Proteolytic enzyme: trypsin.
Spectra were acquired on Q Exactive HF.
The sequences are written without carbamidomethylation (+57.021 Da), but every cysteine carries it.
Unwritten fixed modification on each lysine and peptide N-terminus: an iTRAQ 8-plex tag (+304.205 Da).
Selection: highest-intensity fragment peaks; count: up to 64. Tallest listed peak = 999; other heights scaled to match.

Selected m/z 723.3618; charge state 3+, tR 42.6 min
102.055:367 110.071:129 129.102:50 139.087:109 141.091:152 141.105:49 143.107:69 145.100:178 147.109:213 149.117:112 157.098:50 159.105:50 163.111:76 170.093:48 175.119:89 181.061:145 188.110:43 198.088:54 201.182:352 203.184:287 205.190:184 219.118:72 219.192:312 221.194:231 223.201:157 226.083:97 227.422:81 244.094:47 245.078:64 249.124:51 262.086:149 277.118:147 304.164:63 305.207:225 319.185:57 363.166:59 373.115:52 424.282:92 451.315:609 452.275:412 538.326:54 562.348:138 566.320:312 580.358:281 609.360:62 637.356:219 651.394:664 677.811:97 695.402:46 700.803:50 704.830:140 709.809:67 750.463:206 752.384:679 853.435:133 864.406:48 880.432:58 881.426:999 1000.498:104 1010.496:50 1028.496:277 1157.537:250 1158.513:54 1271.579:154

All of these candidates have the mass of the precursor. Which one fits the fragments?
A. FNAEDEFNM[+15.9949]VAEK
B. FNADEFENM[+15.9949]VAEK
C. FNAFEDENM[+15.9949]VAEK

B
Matched b and y ions: 10 for A, 12 for B and 10 for C.

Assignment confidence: 99%
Matched peaks:
881.426,b5
752.384,b4
651.394,y3
451.315,y1
452.275,b1
102.055,imm E
566.320,b2
580.358,y2
1028.496,b6
1157.537,b7
637.356,b3
750.463,y4
1271.579,b8
262.086,internal-NM[+15.9949]
277.118,internal-EF
562.348,y2-H2O
853.435,a5
1000.498,a6
424.282,a1
245.078,internal-DE
609.360,a3
538.326,a2
249.124,internal-EF-CO
864.406,b5-NH3